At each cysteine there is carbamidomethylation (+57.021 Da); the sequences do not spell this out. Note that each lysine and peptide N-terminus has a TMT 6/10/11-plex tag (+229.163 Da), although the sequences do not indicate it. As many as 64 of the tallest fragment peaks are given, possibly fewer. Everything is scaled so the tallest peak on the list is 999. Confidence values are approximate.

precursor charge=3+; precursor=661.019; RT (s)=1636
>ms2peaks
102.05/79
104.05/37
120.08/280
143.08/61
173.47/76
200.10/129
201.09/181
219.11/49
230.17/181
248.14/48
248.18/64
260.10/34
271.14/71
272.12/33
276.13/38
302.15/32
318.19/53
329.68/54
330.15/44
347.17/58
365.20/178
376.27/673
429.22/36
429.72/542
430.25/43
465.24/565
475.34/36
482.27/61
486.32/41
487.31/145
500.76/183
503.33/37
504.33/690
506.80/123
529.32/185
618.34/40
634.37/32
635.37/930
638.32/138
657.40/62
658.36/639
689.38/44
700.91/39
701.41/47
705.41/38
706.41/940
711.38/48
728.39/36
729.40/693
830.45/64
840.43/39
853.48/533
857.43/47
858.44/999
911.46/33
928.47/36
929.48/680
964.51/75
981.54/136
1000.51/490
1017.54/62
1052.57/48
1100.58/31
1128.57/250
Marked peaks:
- 858.44: b6
- 706.41: y4
- 635.37: y3
- 729.40: b5
- 504.33: y2
- 929.48: b7
- 376.27: y1
- 658.36: b4
- 853.48: y5
- 1000.51: b8
- 120.08: imm(F)
- 1128.57: b9
- 529.32: b3
- 201.09: internal-EA
- 230.17: cleaved tag
- 487.31: y2-NH3
- 981.54: y6
- 200.10: internal-AQ
- 102.05: imm(E)
- 964.51: y6-NH3
- 271.14: internal-AAQ
- 830.45: a6
- 143.08: internal-AA
- 347.17: internal-AQF
- 318.19: y3^2+
- 219.11: internal-FA
- 1052.57: y7
- 248.14: internal-QF-CO
- 711.38: b5-H2O
- 689.38: y4-NH3
- 430.25: b2
- 486.32: y2-H2O
- 618.34: y3-NH3
- 840.43: b6-H2O
- 276.13: internal-QF
- 104.05: imm(M)
- 260.10: internal-MQ
- 272.12: internal-AEA
- 911.46: b7-H2O
- 1100.58: a9
Peptide matches: {"AEVEAEAAQFAMQK": "firm"}
PTMs: only the fixed ones; Molecular formula: C81[13C]8H143N19[15N]2O27S; Explained intensity: 79%; Bond coverage: 12 of 13; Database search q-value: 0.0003; Protein: Pre-mRNA-processing factor 39 (CTHT_0054140, G0SBM8); Order not shown by the fragments: A1-E2

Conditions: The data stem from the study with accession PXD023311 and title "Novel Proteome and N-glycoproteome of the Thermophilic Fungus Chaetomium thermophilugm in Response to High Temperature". Taxon: Thermochaetoides thermophila. Sample details: strain: CGMCC 3.17990; material: mycelium; medium: CCM medium; time: 3 days growth; temperature: 30, 50 and 55 °C mixed in one TMT set; fraction: 11. The proteins underwent trypsin digestion. Recorded with HCD fragmentation (instrument: Q Exactive Plus).